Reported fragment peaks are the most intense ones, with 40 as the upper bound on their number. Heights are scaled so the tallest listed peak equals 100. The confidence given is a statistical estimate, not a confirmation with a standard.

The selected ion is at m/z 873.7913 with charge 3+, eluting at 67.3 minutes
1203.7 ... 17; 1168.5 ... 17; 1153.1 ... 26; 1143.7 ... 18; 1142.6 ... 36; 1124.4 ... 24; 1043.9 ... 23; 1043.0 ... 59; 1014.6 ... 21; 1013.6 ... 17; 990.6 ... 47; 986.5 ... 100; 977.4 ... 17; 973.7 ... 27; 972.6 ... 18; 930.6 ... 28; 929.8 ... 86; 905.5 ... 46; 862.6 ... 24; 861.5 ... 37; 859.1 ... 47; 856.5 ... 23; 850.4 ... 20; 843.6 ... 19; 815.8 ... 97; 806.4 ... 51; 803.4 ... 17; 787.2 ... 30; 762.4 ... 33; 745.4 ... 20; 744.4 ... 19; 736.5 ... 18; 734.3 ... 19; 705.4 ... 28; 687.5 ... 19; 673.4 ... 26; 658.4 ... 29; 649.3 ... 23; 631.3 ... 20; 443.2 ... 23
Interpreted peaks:
673.4 y6
443.2 y8^2
986.5 y9
658.4 y12^2
736.5 y14^2
787.2 y15^2
815.8 y16^2
929.8 y18^2
1043.0 y20^2
1124.4 y21^2
649.3 b6
762.4 b7
861.5 b8
990.6 b9
631.3 b6-H2O
687.5 b14-H2O^2
859.1 b17-H2O^2
862.6 b8+i
Possible identities:
  VDASYILVEGTGVSELTPDALADRK (prob. 0.99)
Monoisotopic mass: 2618.3439 Da | Precursor mass error: +3.1 ppm | Matched intensity: 58% | Source protein: Ribonuclease J (rnj, U1EUU8) | Location: 463-487 | Observed mass: 2618.352 Da | Residues whose order the peaks leave open: V1-S4, G12-V13, S14-L16, P18-D19, A20-K25

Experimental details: Sample from Cutibacterium granulosum DSM 20700. Cleaved with trypsin. Precursors were fragmented using CID; instrument: Orbitrap Fusion Lumos. Fragments were measured at unit resolution, so match them within 0.5 m/z.